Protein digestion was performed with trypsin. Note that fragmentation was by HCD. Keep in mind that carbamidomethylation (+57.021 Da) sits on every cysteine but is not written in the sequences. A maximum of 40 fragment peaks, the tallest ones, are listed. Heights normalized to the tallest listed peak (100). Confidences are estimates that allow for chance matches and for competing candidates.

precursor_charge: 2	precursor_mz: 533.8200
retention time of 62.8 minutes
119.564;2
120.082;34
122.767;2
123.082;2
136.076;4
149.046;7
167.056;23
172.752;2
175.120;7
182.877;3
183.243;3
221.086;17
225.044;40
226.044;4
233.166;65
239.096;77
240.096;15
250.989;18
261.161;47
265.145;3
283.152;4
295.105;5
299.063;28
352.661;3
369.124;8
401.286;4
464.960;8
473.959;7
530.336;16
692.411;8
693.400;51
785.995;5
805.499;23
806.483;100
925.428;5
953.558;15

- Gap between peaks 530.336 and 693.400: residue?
  Between the peaks lies a gap of 163.064, matching tyrosine (Y), for which the residue mass is 163.063.

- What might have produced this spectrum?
  1) LFLYQ(deam)ILR (99%)

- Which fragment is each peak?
  175.120 = y1, 401.286 = y3, 530.336 = y4, 693.400 = y5, 806.483 = y6, 953.558 = y7, 261.161 = b2, 233.166 = a2, 120.082 = F immonium, 136.076 = Y immonium

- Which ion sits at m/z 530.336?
  The signal at m/z 530.336 corresponds to y4, namely the last 4 residues (QILR), charge 1+.

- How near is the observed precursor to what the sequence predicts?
  Taking 533.8184 as the calculated m/z, the error equals +3.0 ppm.

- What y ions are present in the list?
  y1, y3, y4, y5, y6 and y7.

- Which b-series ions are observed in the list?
  b2.